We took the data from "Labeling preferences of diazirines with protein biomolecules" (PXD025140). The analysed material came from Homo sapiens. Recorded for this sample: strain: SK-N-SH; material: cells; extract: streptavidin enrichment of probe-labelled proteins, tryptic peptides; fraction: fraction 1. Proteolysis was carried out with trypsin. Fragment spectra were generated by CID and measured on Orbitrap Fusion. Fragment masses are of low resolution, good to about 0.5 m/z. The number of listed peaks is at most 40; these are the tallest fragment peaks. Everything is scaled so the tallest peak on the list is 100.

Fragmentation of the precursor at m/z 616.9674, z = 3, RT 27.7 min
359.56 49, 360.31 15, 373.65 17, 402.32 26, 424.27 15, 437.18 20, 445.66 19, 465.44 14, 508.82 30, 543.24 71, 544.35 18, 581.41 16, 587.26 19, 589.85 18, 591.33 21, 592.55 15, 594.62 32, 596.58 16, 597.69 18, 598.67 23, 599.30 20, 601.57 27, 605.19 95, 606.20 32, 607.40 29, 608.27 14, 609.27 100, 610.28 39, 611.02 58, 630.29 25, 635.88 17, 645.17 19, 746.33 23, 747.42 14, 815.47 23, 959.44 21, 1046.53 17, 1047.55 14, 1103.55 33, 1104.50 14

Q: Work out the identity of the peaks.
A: {"373.65": "b5++", "402.32": "b6++", "424.27": "b2", "445.66": "b7++", "465.44": "b8-H2O++", "508.82": "b9-H2O++", "543.24": "y5", "544.35": "y5 iso1", "591.33": "b4-H2O", "609.27": "b4", "611.02": "parent-H2O+++", "630.29": "y6", "746.33": "b5", "747.42": "b5 iso1", "815.47": "y8", "959.44": "y10", "1046.53": "y11", "1047.55": "y11 iso1", "1103.55": "y12", "1104.50": "y12 iso1"}

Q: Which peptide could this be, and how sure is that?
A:
#1 [TMT6plex]-GHGQHGSGSGQSPSPSR, 0.99

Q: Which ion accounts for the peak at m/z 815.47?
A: m/z 815.47: y8, the last 8 residues (GQSPSPSR), charge 1+.